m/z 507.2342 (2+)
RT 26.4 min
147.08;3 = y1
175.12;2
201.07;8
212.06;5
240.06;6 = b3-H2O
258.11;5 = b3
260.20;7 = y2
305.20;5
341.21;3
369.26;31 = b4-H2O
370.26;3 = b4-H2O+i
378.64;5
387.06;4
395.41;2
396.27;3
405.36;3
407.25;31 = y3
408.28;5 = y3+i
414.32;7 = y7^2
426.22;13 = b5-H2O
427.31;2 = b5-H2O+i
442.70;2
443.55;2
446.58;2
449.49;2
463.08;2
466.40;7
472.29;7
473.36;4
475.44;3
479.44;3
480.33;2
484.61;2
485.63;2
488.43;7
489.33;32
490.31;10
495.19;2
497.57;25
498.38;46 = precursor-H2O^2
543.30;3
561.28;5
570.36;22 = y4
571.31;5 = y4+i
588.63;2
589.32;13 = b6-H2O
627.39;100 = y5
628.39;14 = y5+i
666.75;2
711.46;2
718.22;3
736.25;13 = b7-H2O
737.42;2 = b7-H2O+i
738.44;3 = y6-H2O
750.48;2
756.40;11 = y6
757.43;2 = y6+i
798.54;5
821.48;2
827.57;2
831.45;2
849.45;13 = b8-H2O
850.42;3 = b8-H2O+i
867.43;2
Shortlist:
1) EGAEGYM[Oxidation]IK, almost certain
Mods: oxidation on M7 | Calculated mass: 1012.4535 Da | Matched intensity: 66% | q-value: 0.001 | Protein's organism: Butyrivibrio fibrisolvens

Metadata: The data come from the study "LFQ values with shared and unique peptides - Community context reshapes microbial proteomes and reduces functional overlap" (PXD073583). Conditions of this sample: medium: YCFA medium. The proteins had been digested by trypsin. Peptide fragmentation: CID. MS2 resolution: low (0.5 m/z tolerance).